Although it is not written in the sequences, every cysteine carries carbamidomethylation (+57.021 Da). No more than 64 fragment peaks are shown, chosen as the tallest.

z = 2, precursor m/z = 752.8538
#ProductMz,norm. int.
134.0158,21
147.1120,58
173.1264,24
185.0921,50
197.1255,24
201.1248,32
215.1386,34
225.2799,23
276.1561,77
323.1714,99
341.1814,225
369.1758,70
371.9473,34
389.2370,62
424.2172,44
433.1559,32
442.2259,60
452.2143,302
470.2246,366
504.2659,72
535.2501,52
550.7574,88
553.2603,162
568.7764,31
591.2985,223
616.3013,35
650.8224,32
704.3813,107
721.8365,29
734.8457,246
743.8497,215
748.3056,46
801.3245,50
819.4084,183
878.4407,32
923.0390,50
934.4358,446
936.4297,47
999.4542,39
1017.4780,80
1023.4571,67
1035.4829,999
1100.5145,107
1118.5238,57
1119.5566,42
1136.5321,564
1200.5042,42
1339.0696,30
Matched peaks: y_1 +K 147.1120; y_2 +E 276.1561; y_3 +L 389.2370; y_4 +D 504.2659; y_5 +S 591.2985; y_6 +L 704.3813; y_7 +D 819.4084; y_8 +D 934.4358; y_9 +T 1035.4829; y_10 +T 1136.5321; b_4 369.1758; b_5 +T 470.2246; b_8 +TDD 801.3245; y_9-H2O 1017.4780; y_10-H2O 1118.5238; y_11-H2O++ 616.3013; b_5-H2O 452.2143; b_6-H2O 553.2603; a_4 341.1814; a_5 442.2259; p-H2O++ 743.8497; int. SL-CO 173.1264; int. SL 201.1248; int. LT 215.1386; int. TTDD 433.1559
Putative peptide: (-17.03)-QGSLTTDDLSDLEK
Confidence: secure
Modified residues: cyclisation to pyroglutamate on the N-terminus
Calculated monoisotopic mass: 1503.6940 Da
Bond coverage: 10 of 13
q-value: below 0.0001
Taxon: Ferrimicrobium acidiphilum

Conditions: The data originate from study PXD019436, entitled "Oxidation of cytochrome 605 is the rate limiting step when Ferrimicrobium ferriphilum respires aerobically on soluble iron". Source species: Ferrimicrobium acidiphilum DSM 19497. Sample conditions: strain: DSM 19497; material: cells. Enzyme: trypsin. Fragmentation was carried out by HCD, with Orbitrap Fusion as the instrument.